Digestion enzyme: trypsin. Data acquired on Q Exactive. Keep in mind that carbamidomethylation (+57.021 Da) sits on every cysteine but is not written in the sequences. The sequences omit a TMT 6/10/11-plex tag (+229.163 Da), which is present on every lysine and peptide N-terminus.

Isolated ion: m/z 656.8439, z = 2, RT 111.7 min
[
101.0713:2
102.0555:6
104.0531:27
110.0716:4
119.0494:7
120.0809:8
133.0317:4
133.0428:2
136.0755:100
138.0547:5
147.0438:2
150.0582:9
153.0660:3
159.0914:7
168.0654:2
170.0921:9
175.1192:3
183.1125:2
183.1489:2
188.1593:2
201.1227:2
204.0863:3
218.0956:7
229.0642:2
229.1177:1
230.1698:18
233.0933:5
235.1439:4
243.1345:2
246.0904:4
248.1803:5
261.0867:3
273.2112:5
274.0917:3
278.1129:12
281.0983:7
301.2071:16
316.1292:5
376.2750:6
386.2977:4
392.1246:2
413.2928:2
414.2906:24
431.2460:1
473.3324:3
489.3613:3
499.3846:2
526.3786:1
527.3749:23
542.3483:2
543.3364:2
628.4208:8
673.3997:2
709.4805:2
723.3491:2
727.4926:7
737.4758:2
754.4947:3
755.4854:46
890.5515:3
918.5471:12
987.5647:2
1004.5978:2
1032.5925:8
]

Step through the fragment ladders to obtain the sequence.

Precursor: m/z 656.8439; charge: 2+; neutral mass: 1311.673 Da.

b-ion series, N-terminus onward, starting at 1.007 (a proton):
b1 301.2071: +300.1998 = A with the terminal +229.16
b2 414.2906: +113.0835 = L/I
b3 527.3749: +113.0843 = L/I
b5 755.4854: +228.1105 = a gap that could be D + L/I, or E + V, or M + P
b6 918.5471: +163.0617 = Y
b7 1032.5925: +114.0454 = N
From the last b ion to the whole peptide (MH+ - H2O): 262.08 = a gap that could be D + F, or D + M(+15.99), or M + M

These singly charged ions give only part of the sequence: ALL(228.1105 Da)YN(262.08 Da). Mass does not tell L from I, so L stands for either.

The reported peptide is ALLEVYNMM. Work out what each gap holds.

228.1105 Da is EV, whose residues add up to 228.111.
262.08 Da is MM, whose residues add up to 262.081.
The peptide's calculated mass is 1311.677 Da.

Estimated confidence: very strong, 99%
Assignments: 150.06 -> y1 +M | 281.10 -> y2 +M | 301.21 -> b1 +A | 414.29 -> b2 +L | 527.37 -> b3 +L | 755.49 -> b5 +EV | 918.55 -> b6 +Y | 1032.59 -> b7 +N | 737.48 -> b5-H2O | 273.21 -> a1 | 386.30 -> a2 | 499.38 -> a3 | 727.49 -> a5 | 890.55 -> a6 | 1004.60 -> a7 | 201.12 -> internal EV-CO | 218.10 -> internal NM-CO | 229.12 -> internal EV | 243.13 -> internal LE | 246.09 -> internal NM | 278.11 -> internal YN | 102.06 -> Imm-E | 104.05 -> Imm-M | 136.08 -> Imm-Y | 230.17 -> whole tag